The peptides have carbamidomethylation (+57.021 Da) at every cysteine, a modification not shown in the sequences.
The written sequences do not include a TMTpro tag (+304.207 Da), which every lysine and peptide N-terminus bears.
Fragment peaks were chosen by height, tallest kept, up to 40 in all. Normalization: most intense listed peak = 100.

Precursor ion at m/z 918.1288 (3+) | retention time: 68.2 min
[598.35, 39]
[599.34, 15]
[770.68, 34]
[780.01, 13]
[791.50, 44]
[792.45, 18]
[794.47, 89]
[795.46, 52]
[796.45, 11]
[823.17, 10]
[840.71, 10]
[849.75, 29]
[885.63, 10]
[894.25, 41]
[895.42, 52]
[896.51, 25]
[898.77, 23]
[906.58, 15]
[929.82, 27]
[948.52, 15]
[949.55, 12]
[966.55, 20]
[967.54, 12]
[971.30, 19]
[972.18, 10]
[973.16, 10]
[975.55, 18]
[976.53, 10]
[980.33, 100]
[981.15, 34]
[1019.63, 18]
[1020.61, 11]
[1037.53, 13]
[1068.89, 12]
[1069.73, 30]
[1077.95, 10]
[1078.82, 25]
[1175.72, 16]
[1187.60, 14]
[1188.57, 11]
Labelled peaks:
y6 598.35
y6 isotope 599.34
b13-H2O++ 770.68
b5 791.50
b5 isotope 792.45
y8 794.47
y8 isotope 795.46
b14++ 823.17
b16++ 894.25
y9 895.42
y9 isotope 896.51
b17++ 929.82
y10-H2O 948.52
y10 966.55
y10 isotope 967.54
b7 975.55
b7 isotope 976.53
b18++ 980.33
b19-H2O++ or y11-H2O 1019.63
y11 1037.53
b9 1187.60
b9 isotope 1188.57
Ranking:
#1 AGTQEPSPDPTTASAAATPVPDGGPR: 0.90
Modifications: only the fixed ones | Molecular formula: C110[13C]7H187N31[15N]2O43 | Precursor error: +0.4 ppm | Cleavages seen: 9 of 25 | Measured neutral mass: 2751.365 Da

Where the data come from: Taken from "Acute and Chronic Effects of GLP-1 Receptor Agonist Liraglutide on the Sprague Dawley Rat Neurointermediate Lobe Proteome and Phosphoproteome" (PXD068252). The specimen is from Rattus norvegicus. Study of how the GLP-1 receptor agonist liraglutide changes the proteome and phosphoproteome of the rat neurointermediate lobe of the pituitary. Male and female rats received liraglutide or saline vehicle, either once (4 h) or daily for 14 days. Samples were TMT-labelled, pooled and fractionated. Experimental condition: material: neurointermediate lobe of pituitary; strain: Sprague Dawley; fraction: 12. The proteins had been digested by trypsin. Measured on Orbitrap Fusion Lumos (CID). Fragment masses are of low resolution, good to about 0.5 m/z.